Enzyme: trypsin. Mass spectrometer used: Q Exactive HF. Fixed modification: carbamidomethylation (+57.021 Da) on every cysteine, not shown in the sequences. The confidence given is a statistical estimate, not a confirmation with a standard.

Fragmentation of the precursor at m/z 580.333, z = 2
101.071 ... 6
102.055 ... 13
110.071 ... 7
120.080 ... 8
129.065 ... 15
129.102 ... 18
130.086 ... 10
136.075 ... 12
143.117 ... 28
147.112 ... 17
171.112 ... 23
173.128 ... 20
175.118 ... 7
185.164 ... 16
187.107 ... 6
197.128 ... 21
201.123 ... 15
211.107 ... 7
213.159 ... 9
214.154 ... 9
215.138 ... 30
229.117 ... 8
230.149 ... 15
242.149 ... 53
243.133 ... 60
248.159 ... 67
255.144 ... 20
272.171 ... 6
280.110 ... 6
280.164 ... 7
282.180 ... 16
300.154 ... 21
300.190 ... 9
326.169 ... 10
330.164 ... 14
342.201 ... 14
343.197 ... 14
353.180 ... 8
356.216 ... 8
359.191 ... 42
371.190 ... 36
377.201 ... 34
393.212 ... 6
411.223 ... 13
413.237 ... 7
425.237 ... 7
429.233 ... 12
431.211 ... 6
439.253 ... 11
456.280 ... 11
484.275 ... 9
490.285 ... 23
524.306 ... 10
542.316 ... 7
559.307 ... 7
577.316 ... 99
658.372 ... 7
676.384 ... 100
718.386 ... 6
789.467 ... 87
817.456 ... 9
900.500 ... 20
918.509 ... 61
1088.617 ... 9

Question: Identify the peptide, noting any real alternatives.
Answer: AGLELVSIETK [99%]

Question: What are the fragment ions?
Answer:
676.384: y6
577.316: y5
789.467: y7
248.159: y2
918.509: y8
243.133: int(LE)
242.149: b3
359.191: y3-H2O
371.190: b4
377.201: y3
215.138: int(LE-CO)
143.117: int(GL-CO)
171.112: int(GL)
490.285: y4
300.154: int(GLE)
173.128: int(SI-CO)
900.500: y8-H2O
129.102: y1-H2O
147.112: y1
185.164: int(LV-CO)
282.180: int(LVS-H2O)
129.065: b2
201.123: int(SI)
230.149: y2-H2O
343.197: a4
342.201: int(ELV)
330.164: int(SIE)
102.055: imm(E)
429.233: int(ELVS)
456.280: a5
130.086: y1-NH3
484.275: b5
213.159: int(LV)
300.190: int(LVS)
214.154: a3
1088.617: y10
356.216: int(LEL)
353.180: b4-H2O
559.307: y5-H2O
413.237: int(GLEL)
658.372: y6-H2O
187.107: int(VS)
101.071: a2
431.211: int(SIET)

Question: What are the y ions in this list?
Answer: y1, y2, y3, y4, y5, y6, y7, y8 and y10.